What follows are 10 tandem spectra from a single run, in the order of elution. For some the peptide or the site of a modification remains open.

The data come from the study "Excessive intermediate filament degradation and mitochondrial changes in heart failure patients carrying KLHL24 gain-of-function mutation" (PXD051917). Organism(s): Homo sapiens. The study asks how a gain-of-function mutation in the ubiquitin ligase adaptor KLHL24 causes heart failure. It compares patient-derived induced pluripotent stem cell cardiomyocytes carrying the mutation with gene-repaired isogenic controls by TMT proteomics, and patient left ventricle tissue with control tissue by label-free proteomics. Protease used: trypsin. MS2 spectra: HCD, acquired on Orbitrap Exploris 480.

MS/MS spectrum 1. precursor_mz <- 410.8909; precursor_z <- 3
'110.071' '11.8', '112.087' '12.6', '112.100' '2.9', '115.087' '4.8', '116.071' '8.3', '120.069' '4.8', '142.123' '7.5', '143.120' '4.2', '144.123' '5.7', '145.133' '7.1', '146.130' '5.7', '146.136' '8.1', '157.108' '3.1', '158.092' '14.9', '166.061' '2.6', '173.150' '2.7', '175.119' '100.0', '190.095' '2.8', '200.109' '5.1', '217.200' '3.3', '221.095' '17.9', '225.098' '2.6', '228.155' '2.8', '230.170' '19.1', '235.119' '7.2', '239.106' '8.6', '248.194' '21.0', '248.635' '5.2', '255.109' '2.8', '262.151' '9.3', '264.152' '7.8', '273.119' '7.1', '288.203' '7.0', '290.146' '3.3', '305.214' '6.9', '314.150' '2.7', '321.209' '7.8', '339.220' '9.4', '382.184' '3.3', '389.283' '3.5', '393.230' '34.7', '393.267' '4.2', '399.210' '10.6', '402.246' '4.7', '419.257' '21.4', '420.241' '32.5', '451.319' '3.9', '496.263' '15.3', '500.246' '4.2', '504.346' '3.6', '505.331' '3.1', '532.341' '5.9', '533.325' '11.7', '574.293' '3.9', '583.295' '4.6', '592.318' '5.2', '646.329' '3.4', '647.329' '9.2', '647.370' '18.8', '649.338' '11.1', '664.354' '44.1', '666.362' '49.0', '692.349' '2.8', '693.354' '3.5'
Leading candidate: (tmtpro)-DLNSPHSR via the M+1 peak - near certain
Modified residues: a TMTpro tag on the N-terminus; Calculated monoisotopic mass: 1228.6485 Da; From protein: Phosphatidylinositol 4,5-bisphosphate 3-kinase catalytic subunit alpha isoform (PIK3CA, P42336); Residues: 155-162; Neutral mass: 1229.651 Da (M+1 peak); Order not fixed by the main ion series: none
Assigned peaks: imm H at 110.071, imm R-NH3 at 112.087, y1-H2O at 157.108, y1-NH3 at 158.092, y1 at 175.119, y3++ at 200.109, y4++ at 248.635, y2 at 262.151, tag ion at 305.214, y3-NH3 at 382.184, y3 at 399.210, b1 at 420.241, y4 at 496.263, a2 at 505.331, b2 at 533.325, y5 at 583.295, b3 at 647.370

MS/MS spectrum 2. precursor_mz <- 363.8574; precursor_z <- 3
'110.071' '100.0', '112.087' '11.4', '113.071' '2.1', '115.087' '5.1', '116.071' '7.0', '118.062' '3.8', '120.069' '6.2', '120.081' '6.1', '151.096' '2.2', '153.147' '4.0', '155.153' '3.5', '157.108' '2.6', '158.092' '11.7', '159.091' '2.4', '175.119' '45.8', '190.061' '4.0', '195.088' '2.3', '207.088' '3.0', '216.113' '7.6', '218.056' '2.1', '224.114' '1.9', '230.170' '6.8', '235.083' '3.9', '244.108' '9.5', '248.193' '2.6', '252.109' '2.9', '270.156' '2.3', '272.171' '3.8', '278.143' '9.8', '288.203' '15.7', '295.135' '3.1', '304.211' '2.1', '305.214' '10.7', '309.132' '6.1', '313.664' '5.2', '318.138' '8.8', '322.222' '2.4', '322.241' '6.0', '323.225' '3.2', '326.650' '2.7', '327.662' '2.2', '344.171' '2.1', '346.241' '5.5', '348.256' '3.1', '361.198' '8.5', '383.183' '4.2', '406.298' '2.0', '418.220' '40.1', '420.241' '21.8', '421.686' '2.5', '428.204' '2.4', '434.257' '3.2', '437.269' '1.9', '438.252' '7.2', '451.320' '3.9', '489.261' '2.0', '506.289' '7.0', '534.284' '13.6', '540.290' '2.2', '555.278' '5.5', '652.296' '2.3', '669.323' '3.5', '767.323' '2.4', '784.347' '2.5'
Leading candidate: (tmtpro)-DNGEPPR via the M+1 peak - likely
Neutral mass: 1088.550 Da (M+1 peak)
Assigned peaks: imm R-NH3 at 112.087, y1-H2O at 157.108, y1-NH3 at 158.092, y1 at 175.119, y2 at 272.171, y5++ at 278.143, tag ion at 305.214, y6-NH3++ at 326.650, b1 at 420.241, a2 at 506.289, b2 at 534.284, y5 at 555.278, y6-NH3 at 652.296, y6 at 669.323

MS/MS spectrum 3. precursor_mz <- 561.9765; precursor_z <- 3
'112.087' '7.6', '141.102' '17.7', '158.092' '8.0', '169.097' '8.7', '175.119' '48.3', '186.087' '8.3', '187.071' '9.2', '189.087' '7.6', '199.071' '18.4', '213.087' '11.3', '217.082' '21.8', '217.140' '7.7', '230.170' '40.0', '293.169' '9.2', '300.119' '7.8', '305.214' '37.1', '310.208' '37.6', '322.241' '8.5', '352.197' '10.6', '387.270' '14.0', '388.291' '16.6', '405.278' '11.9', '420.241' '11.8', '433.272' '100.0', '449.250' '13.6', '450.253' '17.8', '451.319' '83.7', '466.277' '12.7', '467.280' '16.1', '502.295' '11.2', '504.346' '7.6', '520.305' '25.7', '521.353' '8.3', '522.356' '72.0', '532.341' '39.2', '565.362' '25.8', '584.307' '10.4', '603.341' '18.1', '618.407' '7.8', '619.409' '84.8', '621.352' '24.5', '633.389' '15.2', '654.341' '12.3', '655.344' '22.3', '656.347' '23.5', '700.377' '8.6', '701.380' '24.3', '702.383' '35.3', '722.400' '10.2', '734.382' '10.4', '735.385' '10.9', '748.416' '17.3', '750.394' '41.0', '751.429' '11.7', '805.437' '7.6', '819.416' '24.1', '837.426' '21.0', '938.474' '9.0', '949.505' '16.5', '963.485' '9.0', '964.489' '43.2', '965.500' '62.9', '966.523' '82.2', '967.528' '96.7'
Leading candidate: (tmtpro)-QVTN(deam)GQGENK(tmtpro) - near certain
Modified residues: a TMTpro tag on the N-terminus, deamidation on N4 and a TMTpro tag on K10; Calculated monoisotopic mass: 1682.9085 Da; Error: -0.5 ppm; From protein: C-Jun-amino-terminal kinase-interacting protein 4 (SPAG9, O60271); Residues: 656-665; Neutral mass: 1682.908 Da; Order not fixed by the main ion series: G7-E8
Assigned peaks: tag ion at 305.214, a1 at 405.278, b1 at 433.272, y1 at 451.319, a2 at 504.346, b2 at 532.341, y2 at 565.362, b3 at 633.389, b4 at 748.416, y4 at 751.429, b5 at 805.437

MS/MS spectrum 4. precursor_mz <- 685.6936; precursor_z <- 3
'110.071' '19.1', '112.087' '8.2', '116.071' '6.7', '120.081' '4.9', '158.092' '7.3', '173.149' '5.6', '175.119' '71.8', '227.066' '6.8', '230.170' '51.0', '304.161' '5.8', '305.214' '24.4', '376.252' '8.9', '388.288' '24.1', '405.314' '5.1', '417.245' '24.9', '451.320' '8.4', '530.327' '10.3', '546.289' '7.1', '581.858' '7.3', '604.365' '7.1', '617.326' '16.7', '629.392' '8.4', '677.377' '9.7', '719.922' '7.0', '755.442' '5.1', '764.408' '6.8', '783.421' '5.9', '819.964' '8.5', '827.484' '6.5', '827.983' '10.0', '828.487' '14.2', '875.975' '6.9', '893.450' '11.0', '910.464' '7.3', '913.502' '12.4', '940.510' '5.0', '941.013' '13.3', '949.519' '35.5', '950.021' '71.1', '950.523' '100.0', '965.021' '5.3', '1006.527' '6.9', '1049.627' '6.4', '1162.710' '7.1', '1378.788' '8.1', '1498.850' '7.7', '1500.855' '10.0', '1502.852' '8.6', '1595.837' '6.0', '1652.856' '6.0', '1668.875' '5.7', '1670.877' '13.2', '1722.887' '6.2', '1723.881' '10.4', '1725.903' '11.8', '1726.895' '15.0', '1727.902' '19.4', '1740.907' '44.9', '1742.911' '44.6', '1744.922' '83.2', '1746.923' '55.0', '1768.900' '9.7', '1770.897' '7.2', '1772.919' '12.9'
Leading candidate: (tmtpro)-APGVQGQMAPPLPDSER via the M+1 peak - toss-up
Neutral mass: 2054.059 Da (M+1 peak)
Assigned peaks: imm R-NH3 at 112.087, y1-NH3 at 158.092, y1 at 175.119, y2 at 304.161, tag ion at 305.214, b1 at 376.252, b3 at 530.327, b4 at 629.392, y8 at 910.464

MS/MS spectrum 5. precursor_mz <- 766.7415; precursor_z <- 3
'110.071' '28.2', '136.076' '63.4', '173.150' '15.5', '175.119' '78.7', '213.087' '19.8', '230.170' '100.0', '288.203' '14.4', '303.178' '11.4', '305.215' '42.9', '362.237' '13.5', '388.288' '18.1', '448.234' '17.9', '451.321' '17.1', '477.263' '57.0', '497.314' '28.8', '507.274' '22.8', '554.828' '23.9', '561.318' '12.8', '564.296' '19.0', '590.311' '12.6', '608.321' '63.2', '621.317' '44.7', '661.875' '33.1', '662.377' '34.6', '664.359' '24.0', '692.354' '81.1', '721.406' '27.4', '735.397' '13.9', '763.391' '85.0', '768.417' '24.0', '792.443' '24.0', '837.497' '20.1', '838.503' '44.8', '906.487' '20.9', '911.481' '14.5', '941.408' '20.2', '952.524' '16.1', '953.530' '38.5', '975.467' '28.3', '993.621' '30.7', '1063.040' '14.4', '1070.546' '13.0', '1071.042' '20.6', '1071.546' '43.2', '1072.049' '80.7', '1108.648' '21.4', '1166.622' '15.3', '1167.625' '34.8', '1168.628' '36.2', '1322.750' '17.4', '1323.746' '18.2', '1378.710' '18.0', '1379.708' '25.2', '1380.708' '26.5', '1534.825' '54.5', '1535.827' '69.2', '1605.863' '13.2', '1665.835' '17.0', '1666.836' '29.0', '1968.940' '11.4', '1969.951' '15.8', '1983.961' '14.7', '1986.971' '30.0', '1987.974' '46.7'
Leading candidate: (tmtpro)-GDSGAAPDVDDK(tmtpro)LC(cam)LR via the M+1 peak - near certain
Modified residues: a TMTpro tag on the N-terminus, a TMTpro tag on K12 and carbamidomethylation on C14; Calculated monoisotopic mass: 2296.1978 Da; From protein: TP53-binding protein 1 (TP53BP1, Q12888); Residues: 973-988; Neutral mass: 2297.203 Da (M+1 peak); Order not fixed by the main ion series: P7-D8, V9-D10
Assigned peaks: y1 at 175.119, y2 at 288.203, tag ion at 305.215, b1 at 362.237, y3 at 448.234, b2 at 477.263, y5++ at 497.314, y6++ at 554.828, y4 at 561.318, b3 at 564.296, b4 at 621.317, y8++ at 661.875, y8++ isotope at 662.377, a5 at 664.359, b5 at 692.354, a6 at 735.397, b6 at 763.391, b8 at 975.467, y5 at 993.621, y6 at 1108.648, y8 at 1322.750, y8 isotope at 1323.746, y10 at 1534.825, y10 isotope at 1535.827, y11 at 1605.863

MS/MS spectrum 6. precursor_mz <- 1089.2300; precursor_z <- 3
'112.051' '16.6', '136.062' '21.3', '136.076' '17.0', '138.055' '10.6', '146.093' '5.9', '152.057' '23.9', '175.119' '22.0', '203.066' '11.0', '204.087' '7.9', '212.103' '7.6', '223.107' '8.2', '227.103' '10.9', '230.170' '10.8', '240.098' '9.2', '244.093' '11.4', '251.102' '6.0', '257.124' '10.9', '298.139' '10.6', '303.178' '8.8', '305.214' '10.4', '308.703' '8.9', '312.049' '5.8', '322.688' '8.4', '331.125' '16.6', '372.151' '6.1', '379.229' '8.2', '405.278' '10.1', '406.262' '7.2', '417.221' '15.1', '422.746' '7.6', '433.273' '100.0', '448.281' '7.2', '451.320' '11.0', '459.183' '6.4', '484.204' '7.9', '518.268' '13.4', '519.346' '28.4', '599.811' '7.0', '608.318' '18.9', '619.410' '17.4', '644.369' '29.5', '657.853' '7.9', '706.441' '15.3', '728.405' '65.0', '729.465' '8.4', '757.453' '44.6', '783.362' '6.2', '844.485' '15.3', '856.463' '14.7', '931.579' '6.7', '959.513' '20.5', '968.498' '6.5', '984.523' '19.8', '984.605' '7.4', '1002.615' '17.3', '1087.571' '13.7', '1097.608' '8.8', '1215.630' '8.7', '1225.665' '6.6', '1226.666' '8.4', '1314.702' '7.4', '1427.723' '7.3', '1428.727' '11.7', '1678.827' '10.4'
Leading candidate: (tmtpro)-QPNISDQQVSALSYSDQIQQPLTNQR via the M+3 peak - near certain
Modified residues: a TMTpro tag on the N-terminus; Calculated monoisotopic mass: 3261.6550 Da; From protein: Isoform 1 of Dual specificity tyrosine-phosphorylation-regulated kinase 1A (DYRK1A, Q13627-2); Residues: 45-70; Neutral mass: 3264.668 Da (M+3 peak); Order not fixed by the main ion series: P2-N3, S10-Y14, S15-D16, P21-L22
Assigned peaks: imm Y at 136.076, y1 at 175.119, int. SD at 203.066, int. PN at 212.103, int. SY-CO at 223.107, int. DQ at 244.093, int. SY at 251.102, int. QQ at 257.124, y2 at 303.178, tag ion at 305.214, int. SDQ at 331.125, int. DQQ at 372.151, a1 at 405.278, y3 at 417.221, b1 at 433.273, int. SDQQ at 459.183, y4 at 518.268, b3 at 644.369, y6 at 728.405, b4 at 757.453, b5 at 844.485, y7 at 856.463, b6 at 959.513, y8 at 984.523, b7 at 1087.571, y9 at 1097.608, b8 at 1215.630, y10 at 1225.665, y10 isotope at 1226.666, b9 at 1314.702, y12 at 1427.723, y12 isotope at 1428.727

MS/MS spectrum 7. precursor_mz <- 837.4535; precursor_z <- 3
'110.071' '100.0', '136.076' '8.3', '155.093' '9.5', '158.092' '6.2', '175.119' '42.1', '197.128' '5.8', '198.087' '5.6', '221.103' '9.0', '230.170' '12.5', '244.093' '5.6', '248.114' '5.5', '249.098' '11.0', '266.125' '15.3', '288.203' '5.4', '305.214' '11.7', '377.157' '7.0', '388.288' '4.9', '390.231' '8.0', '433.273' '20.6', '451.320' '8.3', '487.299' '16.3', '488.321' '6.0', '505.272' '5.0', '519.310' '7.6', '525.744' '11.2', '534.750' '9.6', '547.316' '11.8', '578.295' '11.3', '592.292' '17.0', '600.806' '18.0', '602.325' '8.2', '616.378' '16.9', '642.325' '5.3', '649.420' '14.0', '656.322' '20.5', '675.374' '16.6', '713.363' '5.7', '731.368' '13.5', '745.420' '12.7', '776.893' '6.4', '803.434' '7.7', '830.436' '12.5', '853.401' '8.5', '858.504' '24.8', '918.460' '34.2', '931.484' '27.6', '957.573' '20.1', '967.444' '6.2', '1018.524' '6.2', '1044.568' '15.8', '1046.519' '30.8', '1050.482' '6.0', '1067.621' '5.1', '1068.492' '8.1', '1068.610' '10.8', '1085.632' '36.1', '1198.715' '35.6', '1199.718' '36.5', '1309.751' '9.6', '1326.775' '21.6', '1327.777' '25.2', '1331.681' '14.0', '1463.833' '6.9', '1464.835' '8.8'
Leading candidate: (tmtpro)-QNQQDQHQIQVLEQSILR via the M+1 peak - near certain
Modified residues: a TMTpro tag on the N-terminus; Calculated monoisotopic mass: 2508.3369 Da; From protein: Palmdelphin (PALMD, Q9NP74); Residues: 67-84; Neutral mass: 2509.339 Da (M+1 peak); Order not fixed by the main ion series: S15-I16
Assigned peaks: imm H at 110.071, y1-NH3 at 158.092, y1 at 175.119, int. QD at 244.093, int. QH at 266.125, y2 at 288.203, tag ion at 305.214, b1 at 433.273, y4 at 488.321, b2 at 547.316, b7++ at 592.292, y5 at 616.378, b8++ at 656.322, b3 at 675.374, y6 at 745.420, b10++ at 776.893, b4 at 803.434, y7 at 858.504, b5 at 918.460, y8 at 957.573, a6 at 1018.524, b6 at 1046.519, y9-H2O at 1067.621, y9-NH3 at 1068.610, y9 at 1085.632, y10 at 1198.715, y10 isotope at 1199.718, y11-NH3 at 1309.751, y11 at 1326.775, y11 isotope at 1327.777, y12 at 1463.833, y12 isotope at 1464.835

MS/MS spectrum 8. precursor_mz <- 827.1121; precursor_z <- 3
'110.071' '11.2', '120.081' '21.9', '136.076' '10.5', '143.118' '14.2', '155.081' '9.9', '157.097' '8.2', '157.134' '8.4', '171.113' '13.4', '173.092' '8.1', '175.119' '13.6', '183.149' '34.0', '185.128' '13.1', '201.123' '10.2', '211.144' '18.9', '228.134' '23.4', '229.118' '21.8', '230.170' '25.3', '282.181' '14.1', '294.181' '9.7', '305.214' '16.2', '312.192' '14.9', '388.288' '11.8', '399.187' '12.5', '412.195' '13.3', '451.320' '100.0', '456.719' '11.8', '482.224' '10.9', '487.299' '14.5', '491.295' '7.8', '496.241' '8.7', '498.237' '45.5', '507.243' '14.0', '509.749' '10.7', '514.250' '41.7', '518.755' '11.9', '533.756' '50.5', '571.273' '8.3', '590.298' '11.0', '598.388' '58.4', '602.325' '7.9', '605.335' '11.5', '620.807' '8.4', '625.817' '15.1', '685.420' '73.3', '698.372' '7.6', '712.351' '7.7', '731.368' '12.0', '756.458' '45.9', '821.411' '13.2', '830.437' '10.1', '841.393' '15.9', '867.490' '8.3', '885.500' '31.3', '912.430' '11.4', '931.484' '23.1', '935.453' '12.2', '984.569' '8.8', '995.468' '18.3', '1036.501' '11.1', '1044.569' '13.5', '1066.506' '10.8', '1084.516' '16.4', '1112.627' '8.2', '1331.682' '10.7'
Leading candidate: LAPITSDPTEATAVGAVEASFK(tmtpro) - very likely
Modified residues: a TMTpro tag on K22; Calculated monoisotopic mass: 2478.3178 Da; Error: -1.4 ppm; From protein: Pyruvate kinase PKM (PKM, P14618); Residues: 401-422; Neutral mass: 2478.314 Da; Order not fixed by the main ion series: L1-A2, I4-D7, P8-V14, G15-A16
Assigned peaks: imm F at 120.081, a2 at 157.134, b2 at 185.128, int. AVG at 228.134, b3 at 282.181, int. PIT-H2O at 294.181, tag ion at 305.214, int. PIT at 312.192, int. PTEA at 399.187, y1 at 451.320, int. PITSD at 514.250, int. PTEATA at 571.273, y2 at 598.388, y3 at 685.420, b7 at 698.372, y4 at 756.458, y5-H2O at 867.490, y5 at 885.500, y6 at 984.569, y8 at 1112.627

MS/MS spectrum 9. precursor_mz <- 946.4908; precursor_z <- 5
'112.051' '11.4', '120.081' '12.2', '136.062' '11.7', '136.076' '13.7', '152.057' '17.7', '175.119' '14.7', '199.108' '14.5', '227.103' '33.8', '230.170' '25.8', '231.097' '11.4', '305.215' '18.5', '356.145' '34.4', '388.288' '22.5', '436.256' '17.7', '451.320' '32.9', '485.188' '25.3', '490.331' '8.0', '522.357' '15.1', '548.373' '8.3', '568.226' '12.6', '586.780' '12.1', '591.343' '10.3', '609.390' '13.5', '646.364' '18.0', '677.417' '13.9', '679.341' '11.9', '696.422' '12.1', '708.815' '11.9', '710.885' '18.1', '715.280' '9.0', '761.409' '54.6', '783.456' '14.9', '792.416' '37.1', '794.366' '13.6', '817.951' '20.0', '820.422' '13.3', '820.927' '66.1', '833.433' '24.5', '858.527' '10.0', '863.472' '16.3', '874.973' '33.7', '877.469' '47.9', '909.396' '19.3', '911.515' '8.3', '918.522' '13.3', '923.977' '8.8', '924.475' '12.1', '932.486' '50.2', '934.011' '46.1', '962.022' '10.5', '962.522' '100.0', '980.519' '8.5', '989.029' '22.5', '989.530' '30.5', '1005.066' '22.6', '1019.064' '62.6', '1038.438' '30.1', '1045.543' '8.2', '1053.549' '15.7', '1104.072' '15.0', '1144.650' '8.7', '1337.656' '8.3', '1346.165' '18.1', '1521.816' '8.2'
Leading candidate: (tmtpro)-MGGEDDELK(tmtpro)GLLGLPEEETELDNLTEFNTAHNK(tmtpro)R via the M+1 peak - near certain
Modified residues: a TMTpro tag on the N-terminus, a TMTpro tag on K9 and a TMTpro tag on K33; Calculated monoisotopic mass: 4726.4218 Da; From protein: Nuclear inhibitor of protein phosphatase 1 (PPP1R8, Q12972); Residues: 143-176; Neutral mass: 4727.418 Da (M+1 peak); Order not fixed by the main ion series: G2-E4, L8-K9, P15-E18, N28-A30, H31-K33
Assigned peaks: imm F at 120.081, y1 at 175.119, int. PE-CO at 199.108, int. PE at 227.103, int. ET at 231.097, tag ion at 305.215, int. PEE at 356.145, b1 at 436.256, int. PEEE at 485.188, int. K(tmtpro)G at 490.331, y8++ at 646.364, b4 at 679.341, y9++ at 710.885, int. PEEETE at 715.280, y10++ at 761.409, b9++ at 792.416, b5 at 794.366, y11++ at 817.951, b10++ at 820.927, y4 at 858.527, y12++ at 874.973, b11++ at 877.469, b6 at 909.396, y13-NH3++ at 923.977, y13-NH3++ isotope at 924.475, y13++ at 932.486, b12++ at 934.011, b13++ at 962.522, y14-NH3++ at 980.519, y14++ at 989.029, y14++ isotope at 989.530, b14++ at 1019.064, b7 at 1038.438, y15++ at 1053.549, y16++ at 1104.072, y7 at 1144.650, y20-NH3++ at 1337.656, y20++ at 1346.165, y10 at 1521.816

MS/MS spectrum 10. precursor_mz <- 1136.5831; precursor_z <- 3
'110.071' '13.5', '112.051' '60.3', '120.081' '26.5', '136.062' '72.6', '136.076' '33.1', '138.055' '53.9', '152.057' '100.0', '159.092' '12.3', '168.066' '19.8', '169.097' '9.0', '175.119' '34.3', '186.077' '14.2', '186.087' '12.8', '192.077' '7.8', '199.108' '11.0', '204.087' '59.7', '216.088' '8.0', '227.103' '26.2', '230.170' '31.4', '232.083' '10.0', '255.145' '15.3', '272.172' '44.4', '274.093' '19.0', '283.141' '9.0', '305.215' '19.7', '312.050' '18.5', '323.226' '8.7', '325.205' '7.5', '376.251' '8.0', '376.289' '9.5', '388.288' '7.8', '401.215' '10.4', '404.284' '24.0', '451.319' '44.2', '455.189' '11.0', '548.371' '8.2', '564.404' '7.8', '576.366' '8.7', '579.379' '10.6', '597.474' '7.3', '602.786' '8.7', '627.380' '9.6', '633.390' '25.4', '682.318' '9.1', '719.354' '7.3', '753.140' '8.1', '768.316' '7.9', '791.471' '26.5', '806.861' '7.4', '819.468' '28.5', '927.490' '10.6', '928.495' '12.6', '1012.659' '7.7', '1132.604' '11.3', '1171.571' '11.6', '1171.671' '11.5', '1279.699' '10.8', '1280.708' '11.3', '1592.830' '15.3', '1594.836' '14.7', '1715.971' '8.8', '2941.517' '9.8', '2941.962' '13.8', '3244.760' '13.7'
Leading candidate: (tmtpro)-VTAGWPSEPGQGDLNPESPAALGQDLLEPR via the M+2 peak - very likely
Modified residues: a TMTpro tag on the N-terminus; Calculated monoisotopic mass: 3404.7173 Da; From protein: Ras-responsive element-binding protein 1 (RREB1, Q92766); Residues: 1636-1665; Neutral mass: 3406.727 Da (M+2 peak); Order not fixed by the main ion series: T2-A3, P6-E8, P9-N15, P16-S18, P19-L22, G23-D25
Assigned peaks: imm W at 159.092, y1 at 175.119, y2-NH3 at 255.145, y2 at 272.172, int. PGQ at 283.141, tag ion at 305.215, a1 at 376.289, y3 at 401.215, b1 at 404.284, int. PGQGD at 455.189, a3 at 548.371, b3 at 576.366, y5 at 627.380, b4 at 633.390, a5 at 791.471, b5 at 819.468, y8 at 927.490, y8 isotope at 928.495, b8 at 1132.604, y12 at 1279.699, y12 isotope at 1280.708, y15 at 1592.830